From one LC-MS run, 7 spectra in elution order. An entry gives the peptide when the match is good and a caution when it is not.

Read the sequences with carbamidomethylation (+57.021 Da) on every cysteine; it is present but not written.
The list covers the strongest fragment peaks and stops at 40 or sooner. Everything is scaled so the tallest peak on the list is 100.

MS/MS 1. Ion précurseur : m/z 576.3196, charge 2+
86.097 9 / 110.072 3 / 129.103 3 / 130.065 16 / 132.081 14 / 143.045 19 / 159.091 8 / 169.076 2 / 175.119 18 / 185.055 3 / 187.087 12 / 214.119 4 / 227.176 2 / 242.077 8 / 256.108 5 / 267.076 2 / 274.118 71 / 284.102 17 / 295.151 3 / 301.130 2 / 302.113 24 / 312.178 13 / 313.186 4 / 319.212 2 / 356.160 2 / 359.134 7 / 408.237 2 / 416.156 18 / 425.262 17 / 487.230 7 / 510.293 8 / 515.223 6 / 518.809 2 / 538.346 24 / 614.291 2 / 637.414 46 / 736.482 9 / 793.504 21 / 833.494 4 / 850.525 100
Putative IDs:
1. DWGGVVILHR 99%
Theoretical neutral mass: 1150.6247 Da
Cleavages seen: 9 of 9
From protein: Alanyl-tRNA editing protein Aarsd1 (AARSD1, Q9BTE6)
Position in protein: 309-318
Order not fixed by the main ion series: none
Fragment ions:
imm L/I 86.097
imm H 110.072
imm W 159.091
y1+ 175.119
GGV internal 214.119
IL internal 227.176
a2+ 274.118
b2-H2O+ 284.102
y2-NH3+ 295.151
WGG internal 301.130
b2+ 302.113
y2+ 312.178
GGVV internal 313.186
y5++ 319.212
b3+ 359.134
y3-NH3+ 408.237
b4+ 416.156
y3+ 425.262
a5+ 487.230
y9-NH3++ 510.293
b5+ 515.223
y9++ 518.809
y4+ 538.346
b6+ 614.291
y5+ 637.414
y6+ 736.482
y7+ 793.504
y8-NH3+ 833.494
y8+ 850.525

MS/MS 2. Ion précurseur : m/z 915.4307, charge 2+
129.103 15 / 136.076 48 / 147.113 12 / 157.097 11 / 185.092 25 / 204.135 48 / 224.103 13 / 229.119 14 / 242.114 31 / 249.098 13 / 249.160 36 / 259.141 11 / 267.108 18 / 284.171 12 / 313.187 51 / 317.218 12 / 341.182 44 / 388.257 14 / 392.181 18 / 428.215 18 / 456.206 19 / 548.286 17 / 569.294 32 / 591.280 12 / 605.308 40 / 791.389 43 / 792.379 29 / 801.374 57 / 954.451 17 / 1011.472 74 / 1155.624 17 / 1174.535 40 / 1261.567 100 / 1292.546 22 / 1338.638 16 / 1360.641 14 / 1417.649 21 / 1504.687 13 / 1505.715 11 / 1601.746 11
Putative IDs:
1. IDPSGVSYGYWGCAIGK 99%
Theoretical neutral mass: 1828.8454 Da
Cleavages seen: 15 of 16
From protein: Proteasome subunit alpha type-3 (PSMA3, P25788)
Position in protein: 152-168
Order not fixed by the main ion series: I1-D2
Fragment ions:
y1-H2O+ 129.103
imm Y 136.076
y1+ 147.113
GV internal 157.097
PS internal 185.092
y2+ 204.135
PSG-H2O internal 224.103
b2+ 229.119
PSG internal 242.114
y3+ 317.218
PSGV internal 341.182
y4+ 388.257
PSGVS internal 428.215
y5+ 548.286
b6+ 569.294
PSGVSY internal 591.280
y6+ 605.308
y7+ 791.389
y15++ 801.374
y8+ 954.451
y9+ 1011.472
y10+ 1174.535
y11+ 1261.567
y12+ 1360.641
y13+ 1417.649
y14+ 1504.687
y15+ 1601.746

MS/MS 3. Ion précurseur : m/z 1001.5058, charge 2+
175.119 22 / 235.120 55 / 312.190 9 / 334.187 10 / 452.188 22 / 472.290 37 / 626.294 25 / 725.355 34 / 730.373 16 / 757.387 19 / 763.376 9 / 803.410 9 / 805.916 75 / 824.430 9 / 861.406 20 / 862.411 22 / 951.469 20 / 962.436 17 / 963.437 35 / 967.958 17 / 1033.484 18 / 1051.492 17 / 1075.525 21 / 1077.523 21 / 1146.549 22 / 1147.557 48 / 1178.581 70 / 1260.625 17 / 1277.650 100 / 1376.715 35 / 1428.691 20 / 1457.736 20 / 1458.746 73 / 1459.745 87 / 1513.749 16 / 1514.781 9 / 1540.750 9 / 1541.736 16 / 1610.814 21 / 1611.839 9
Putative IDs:
1. DLYPHVVGFLNIDESQR 90%
Theoretical neutral mass: 2000.9956 Da
Cleavages seen: 7 of 16
From protein: Rho GTPase-activating protein 1 (ARHGAP1, Q07960)
Position in protein: 333-349
Order not fixed by the main ion series: D1-Y3, G8-L10, N11-Q16
Fragment ions:
y1+ 175.119
PH internal 235.120
PHV internal 334.187
b5+ 626.294
b6+ 725.355
y13++ 757.387
y14++ 805.916
b7+ 824.430
y7+ 861.406
y7+ M+1 862.411
y10+ 1178.581
y11-NH3+ 1260.625
y11+ 1277.650
y12+ 1376.715
y14+ 1610.814

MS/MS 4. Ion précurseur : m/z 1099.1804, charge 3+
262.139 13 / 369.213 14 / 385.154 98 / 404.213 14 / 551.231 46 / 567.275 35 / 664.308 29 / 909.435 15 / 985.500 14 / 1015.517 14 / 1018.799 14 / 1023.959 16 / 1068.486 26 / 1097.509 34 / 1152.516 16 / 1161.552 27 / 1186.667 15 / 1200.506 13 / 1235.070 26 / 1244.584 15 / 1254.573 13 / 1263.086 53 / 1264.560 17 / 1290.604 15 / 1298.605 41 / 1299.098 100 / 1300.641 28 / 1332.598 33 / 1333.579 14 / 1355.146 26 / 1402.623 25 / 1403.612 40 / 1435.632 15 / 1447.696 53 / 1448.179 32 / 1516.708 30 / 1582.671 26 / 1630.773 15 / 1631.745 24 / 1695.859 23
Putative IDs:
1. QICPSLAGFQFTQWDSETHN(deam)ESVSALVDK 90%
Theoretical neutral mass: 3294.5139 Da
Cleavages seen: 12 of 28
From protein: Condensin complex subunit 2 (NCAPH, Q15003)
Position in protein: 314-342
Order not fixed by the main ion series: Q1-I2, P4-L6, A7-G8, T12-W14, S16-E17, T18-V23, S24-V27, D28-K29
Fragment ions:
y2+ 262.139
PSLA internal 369.213
b3-NH3+ 385.154
y27+++ 1018.799
y18++ 1023.959
y19++ 1097.509
y20-H2O++ 1152.516
y20++ 1161.552
y21++ 1235.070
y22-H2O++ 1254.573
y23-NH3++ 1290.604
y23++ 1299.098
y12+ 1300.641
b23++ 1332.598
b25-H2O++ 1402.623
y26++ 1447.696
y14+ 1516.708
y15+ 1631.745

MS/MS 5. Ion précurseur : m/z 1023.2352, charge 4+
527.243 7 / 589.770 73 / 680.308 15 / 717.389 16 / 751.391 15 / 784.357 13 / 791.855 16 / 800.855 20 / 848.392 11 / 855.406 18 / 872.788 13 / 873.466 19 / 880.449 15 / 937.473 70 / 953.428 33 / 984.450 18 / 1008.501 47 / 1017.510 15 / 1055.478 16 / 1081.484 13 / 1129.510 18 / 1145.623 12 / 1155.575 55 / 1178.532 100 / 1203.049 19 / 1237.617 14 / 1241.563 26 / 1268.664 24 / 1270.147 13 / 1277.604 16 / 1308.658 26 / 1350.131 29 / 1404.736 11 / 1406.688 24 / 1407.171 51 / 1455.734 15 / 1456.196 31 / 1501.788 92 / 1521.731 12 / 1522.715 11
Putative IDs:
1. SWLLEQHTLEAFTQFAEGTNHEEIVPQCLSSEETK picked at isotope +1 90%
Theoretical neutral mass: 4087.9109 Da
Cleavages seen: 11 of 34
From protein: FIGNL1-interacting regulator of recombination and mitosis (FIRRM, Q9NSG2)
Position in protein: 705-739
Order not fixed by the main ion series: S1-E10, T13-Q14, A16-E23, C28-L29, S30-K35
Fragment ions:
y10++ 589.770
y6+ 680.308
y8+ 953.428
y9+ 1081.484
y20++ 1129.510
y10+ 1178.532
y21++ 1203.049
b10+ 1237.617
y11+ 1277.604
b11+ 1308.658
b23++ 1350.131
b12+ 1455.734
b25++ 1456.196

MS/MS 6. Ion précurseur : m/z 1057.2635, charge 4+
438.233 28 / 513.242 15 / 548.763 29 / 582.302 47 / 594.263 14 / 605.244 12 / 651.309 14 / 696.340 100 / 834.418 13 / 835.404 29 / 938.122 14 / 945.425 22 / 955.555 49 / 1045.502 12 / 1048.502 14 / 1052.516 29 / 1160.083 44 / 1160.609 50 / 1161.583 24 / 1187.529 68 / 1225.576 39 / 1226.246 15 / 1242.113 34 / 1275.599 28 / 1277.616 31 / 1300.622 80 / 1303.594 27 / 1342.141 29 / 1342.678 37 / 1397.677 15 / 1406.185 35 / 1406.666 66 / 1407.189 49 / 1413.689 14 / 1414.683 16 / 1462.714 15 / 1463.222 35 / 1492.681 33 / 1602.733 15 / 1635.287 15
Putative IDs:
1. QNGIGINPYCALIEEAYGLDKIEFLQ(deam)SHENQEIYQK 35%
2. QN(deam)GIGINPYCALIEEAYGLDKIEFLQSHENQEIYQK 10%
3. none of these 55%
Fragment ions, taking the likeliest candidate:
y3+ 438.233
y23+++ 938.122
y20++ 1242.113
y10+ 1275.599
y21++ 1277.616
y22++ 1342.141
b13-NH3+ 1397.677
y23++ 1406.666
y24++ 1463.222
y27++ 1635.287

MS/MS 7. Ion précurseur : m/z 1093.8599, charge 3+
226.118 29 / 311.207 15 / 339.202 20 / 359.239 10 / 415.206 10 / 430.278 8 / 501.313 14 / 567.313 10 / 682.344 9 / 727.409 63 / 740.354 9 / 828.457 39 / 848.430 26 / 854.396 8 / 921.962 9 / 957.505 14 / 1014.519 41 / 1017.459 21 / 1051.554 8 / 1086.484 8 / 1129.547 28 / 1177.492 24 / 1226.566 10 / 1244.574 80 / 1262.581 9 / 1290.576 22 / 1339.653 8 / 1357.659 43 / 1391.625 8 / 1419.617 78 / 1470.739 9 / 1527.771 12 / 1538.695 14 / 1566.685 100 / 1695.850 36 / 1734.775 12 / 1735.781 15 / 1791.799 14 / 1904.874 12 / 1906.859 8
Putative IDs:
1. QFRPPMGGYCIEFPAGLIDDGETPEAAALR picked at isotope +1 90%
Theoretical neutral mass: 3277.5536 Da
Cleavages seen: 14 of 29
From protein: ADP-sugar pyrophosphatase (NUDT5, Q9UKK9)
Position in protein: 82-111
Order not fixed by the main ion series: Q1-E12, P14-A15, P24-E25, A28-R30
Fragment ions:
PAG internal 226.118
PAGL internal 339.202
y3+ 359.239
b3-NH3+ 415.206
y4+ 430.278
y5+ 501.313
PAGLID internal 567.313
y7+ 727.409
b6-NH3+ 740.354
y8+ 828.457
y17++ 848.430
b8-NH3+ 854.396
y18++ 921.962
y9+ 957.505
y10+ 1014.519
b9-NH3+ 1017.459
y11+ 1129.547
b10-NH3+ 1177.492
y12-H2O+ 1226.566
y12+ 1244.574
b11-NH3+ 1290.576
y13-H2O+ 1339.653
y13+ 1357.659
b12-NH3+ 1419.617
y14+ 1470.739
y15+ 1527.771
b13-NH3+ 1566.685
y17+ 1695.850
b15-NH3+ 1734.775
b15-NH3+ M+1 1735.781
b16-NH3+ 1791.799
b17-NH3+ 1904.874

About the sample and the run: Species sampled: Homo sapiens. The sample: run type: fraction series; strain: Hep3B; material: cells; health: hepatocellular carcinoma; method: Q Exactive, data-dependent LC-MS/MS; fraction: fraction 11. The technique used to fragment the peptides was HCD.